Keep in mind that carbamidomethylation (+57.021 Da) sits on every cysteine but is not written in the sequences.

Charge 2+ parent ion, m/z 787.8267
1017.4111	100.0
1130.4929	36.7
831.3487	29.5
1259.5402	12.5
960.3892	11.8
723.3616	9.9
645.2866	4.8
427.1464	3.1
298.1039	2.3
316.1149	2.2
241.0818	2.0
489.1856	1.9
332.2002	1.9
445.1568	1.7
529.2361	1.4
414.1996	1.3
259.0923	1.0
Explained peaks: 241.0818: internal EE-H2O | 259.0923: internal EE | 298.1039: b3-H2O | 316.1149: b3 | 427.1464: b4-H2O | 445.1568: b4 | 489.1856: y4 | 645.2866: y5 | 831.3487: y7 | 960.3892: y8 | 1017.4111: y9 | 1130.4929: y10 | 1259.5402: y11
Best match: EGEELGEGERPEED
P(correct): 0.99
Also possible: -
Elemental formula: C62H95N17O31; Calculated monoisotopic mass: 1573.6380 Da; Precursor mass error: +0.5 ppm; Backbone bonds with an ion: 7 of 13; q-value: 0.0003; Organism: Homo sapiens; Stretches of unproven order: E1-E3, G8-E9, P11-D14

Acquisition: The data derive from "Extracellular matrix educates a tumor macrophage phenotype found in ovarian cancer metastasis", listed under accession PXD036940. organism=Homo sapiens. The sample: clinical group: ovarian cancer metastasis; extract: ECM enrichment, urea solubilization, trypsin digest. The peptides result from digestion with trypsin. The mass spectrometer used for acquisition was Q Exactive.